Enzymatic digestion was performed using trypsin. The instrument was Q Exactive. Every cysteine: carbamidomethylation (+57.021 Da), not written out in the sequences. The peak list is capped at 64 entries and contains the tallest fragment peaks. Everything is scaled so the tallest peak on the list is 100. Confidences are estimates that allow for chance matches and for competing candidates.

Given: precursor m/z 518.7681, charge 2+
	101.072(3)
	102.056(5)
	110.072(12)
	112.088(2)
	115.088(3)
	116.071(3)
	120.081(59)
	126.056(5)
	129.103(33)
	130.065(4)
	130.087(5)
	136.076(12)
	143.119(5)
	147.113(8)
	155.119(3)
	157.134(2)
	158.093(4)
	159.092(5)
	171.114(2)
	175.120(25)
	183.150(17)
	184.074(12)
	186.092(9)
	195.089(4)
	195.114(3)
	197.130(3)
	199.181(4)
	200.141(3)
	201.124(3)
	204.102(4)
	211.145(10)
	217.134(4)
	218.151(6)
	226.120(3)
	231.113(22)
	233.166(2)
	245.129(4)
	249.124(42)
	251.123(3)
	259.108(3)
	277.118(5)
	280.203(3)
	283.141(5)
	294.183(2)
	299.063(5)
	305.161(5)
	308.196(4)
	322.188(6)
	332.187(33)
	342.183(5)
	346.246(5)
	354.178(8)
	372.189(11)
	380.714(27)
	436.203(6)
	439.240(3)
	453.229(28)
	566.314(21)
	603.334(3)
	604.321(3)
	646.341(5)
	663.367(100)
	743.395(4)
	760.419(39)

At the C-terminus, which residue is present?
Arginine (R)

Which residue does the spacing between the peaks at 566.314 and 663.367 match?
Subtraction gives 97.053, which matches the residue mass of proline (P) (97.053).

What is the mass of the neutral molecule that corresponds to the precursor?
1035.522 Da, obtained as 2 × (m/z − 1.00728).

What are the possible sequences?
EFPPIMFR
Estimated confidence: 0.99
Lower-ranked matches: none in contention

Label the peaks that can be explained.
102.056 → a1
112.088 → imm. R-NH3
120.081 → imm. F
158.093 → y1-NH3
175.120 → y1
183.150 → PI-CO internal
195.114 → PP internal
211.145 → PI internal
217.134 → FP-CO internal
245.129 → FP internal
249.124 → a2
259.108 → b2-H2O
277.118 → b2
305.161 → y2-NH3
308.196 → PPI internal
322.188 → y2
332.187 → y5²⁺
342.183 → FPP internal
380.714 → y6²⁺
436.203 → y3-NH3
439.240 → PPIM internal
453.229 → y3
566.314 → y4
646.341 → y5-NH3
663.367 → y5
743.395 → y6-NH3
760.419 → y6

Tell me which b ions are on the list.
b2.

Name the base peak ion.
The ion observed at m/z 663.367 is y5. It represents the last 5 residues (PIMFR), charge 1+.